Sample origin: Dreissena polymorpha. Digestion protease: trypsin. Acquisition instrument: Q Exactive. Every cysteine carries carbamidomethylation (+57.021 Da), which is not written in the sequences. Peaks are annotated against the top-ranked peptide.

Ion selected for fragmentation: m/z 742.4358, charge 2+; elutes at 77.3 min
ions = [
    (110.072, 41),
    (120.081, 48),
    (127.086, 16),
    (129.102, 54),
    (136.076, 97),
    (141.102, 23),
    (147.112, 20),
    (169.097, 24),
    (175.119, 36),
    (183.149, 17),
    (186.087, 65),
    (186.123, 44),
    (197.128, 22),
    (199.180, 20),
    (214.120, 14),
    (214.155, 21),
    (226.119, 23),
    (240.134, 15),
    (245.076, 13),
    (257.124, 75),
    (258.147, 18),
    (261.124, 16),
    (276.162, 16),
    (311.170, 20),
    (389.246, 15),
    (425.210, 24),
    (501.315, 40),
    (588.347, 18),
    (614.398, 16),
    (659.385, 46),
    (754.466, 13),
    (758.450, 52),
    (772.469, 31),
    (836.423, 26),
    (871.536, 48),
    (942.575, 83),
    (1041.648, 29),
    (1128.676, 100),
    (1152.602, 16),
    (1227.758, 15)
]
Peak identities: 175.12 y1 +R; 389.25 y3 +LT; 588.35 y5 +QA; 659.39 y6 +A; 758.45 y7 +V; 871.54 y8 +L; 942.58 y9 +A; 1041.65 y10 +V; 1128.68 y11 +S; 186.09 b2 +AN; 257.12 b3 +A; 425.21 b5-18; 240.13 AVS-18 internal; 258.15 AVS internal
Possible peptides:
  ANAVSVALVAQALTR - 0.99
Modified residues: none
Monoisotopic mass: 1482.8518 Da
Explained intensity: 47%
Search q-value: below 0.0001
Protein match: Band 7 domain-containing protein (DPMN_116482, A0A9D4KNN3)
Protein positions: 249-263